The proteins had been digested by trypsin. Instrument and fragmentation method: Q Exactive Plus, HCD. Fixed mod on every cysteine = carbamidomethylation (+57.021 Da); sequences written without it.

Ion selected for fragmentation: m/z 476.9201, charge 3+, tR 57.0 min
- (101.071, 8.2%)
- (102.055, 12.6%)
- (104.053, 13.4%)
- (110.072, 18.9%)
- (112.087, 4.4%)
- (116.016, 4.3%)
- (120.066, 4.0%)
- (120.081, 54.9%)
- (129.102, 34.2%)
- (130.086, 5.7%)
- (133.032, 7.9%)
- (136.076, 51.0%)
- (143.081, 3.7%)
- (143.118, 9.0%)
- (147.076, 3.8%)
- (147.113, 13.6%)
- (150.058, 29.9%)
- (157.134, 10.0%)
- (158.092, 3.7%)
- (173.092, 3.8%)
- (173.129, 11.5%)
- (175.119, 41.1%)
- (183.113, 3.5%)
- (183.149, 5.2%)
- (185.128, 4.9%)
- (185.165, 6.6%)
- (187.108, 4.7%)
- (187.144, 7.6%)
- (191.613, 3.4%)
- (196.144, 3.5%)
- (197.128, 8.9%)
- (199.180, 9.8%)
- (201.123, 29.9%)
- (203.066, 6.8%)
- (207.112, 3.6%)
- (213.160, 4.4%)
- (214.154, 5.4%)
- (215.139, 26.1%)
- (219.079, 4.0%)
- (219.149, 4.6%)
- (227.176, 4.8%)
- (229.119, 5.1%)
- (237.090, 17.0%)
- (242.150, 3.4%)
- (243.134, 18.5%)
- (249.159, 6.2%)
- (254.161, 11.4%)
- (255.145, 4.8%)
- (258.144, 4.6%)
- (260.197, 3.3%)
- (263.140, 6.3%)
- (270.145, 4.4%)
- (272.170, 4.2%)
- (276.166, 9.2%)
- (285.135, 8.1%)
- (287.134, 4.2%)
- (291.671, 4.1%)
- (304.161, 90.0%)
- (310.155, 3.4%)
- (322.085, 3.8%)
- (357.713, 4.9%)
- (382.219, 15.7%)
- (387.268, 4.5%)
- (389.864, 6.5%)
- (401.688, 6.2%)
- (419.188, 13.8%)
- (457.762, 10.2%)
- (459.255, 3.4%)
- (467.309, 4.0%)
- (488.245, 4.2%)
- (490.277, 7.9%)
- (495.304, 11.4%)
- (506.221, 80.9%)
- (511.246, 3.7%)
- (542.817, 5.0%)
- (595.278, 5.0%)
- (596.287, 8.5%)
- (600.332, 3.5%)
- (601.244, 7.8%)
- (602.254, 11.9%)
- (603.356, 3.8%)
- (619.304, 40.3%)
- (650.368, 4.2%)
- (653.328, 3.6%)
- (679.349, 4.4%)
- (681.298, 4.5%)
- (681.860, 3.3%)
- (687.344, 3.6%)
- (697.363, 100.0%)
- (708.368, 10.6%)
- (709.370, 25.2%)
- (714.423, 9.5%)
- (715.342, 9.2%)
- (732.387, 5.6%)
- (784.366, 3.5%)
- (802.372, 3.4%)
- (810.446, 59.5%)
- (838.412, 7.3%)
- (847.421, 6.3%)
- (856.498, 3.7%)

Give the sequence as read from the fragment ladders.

The 3+ precursor at m/z 476.9201 corresponds to a neutral mass of 1427.738 Da.

With water plus a proton (19.018) as the starting point, the y ladder from the C-terminus reads:
y1 175.119: +156.101 = R
y2 304.161: +129.042 = E
y3 419.188: +115.027 = D
y4 506.221: +87.033 = S
y5 619.304: +113.083 = L/I
y6 732.387: +113.083 = L/I
y7 847.421: +115.034 = D
MH+ exceeds the last y ion by 581.32, corresponding to an unassigned stretch

From a start of one proton (1.007), the b ions read from the N-terminal end:
b2 254.161: +253.154 = a gap that may be P + R (this step gives no order)
b3 382.219: +128.058 = Q
b4 495.304: +113.085 = L/I
b6 697.363: +202.059 = a gap that may be A + M, or D + S (this step gives no order)
b7 810.446: +113.083 = L/I

b 495.304 plus y 847.421 differs from the neutral mass plus two protons by 87.03 = S

These steps get as far as <253.154>QLSDLLSDER, leaving the gaps open. Any L could be I.

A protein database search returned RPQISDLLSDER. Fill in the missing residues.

RP weighs 253.154, for the gap of 253.154.
Its calculated mass is 1427.737 Da, and the precursor gives 1427.738.

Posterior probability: 99%
Identified fragments:
101.07 Q immonium
102.06 E immonium
112.09 R-NH3 immonium
158.09 y1-NH3
173.13 internal IS-CO
175.12 y1
183.11 internal IS-H2O
191.61 b3 2+
199.18 internal LL-CO
201.12 internal IS
203.07 internal SD
214.15 internal QI-CO
227.18 internal LL
229.12 internal DL
242.15 internal QI
254.16 b2
287.13 y2-NH3
291.67 b5 2+
304.16 y2
310.16 y5 2+
382.22 b3
419.19 y3
467.31 a4
495.30 b4
506.22 y4
619.30 y5
679.35 b6-H2O
697.36 b6
732.39 y6
810.45 b7
847.42 y7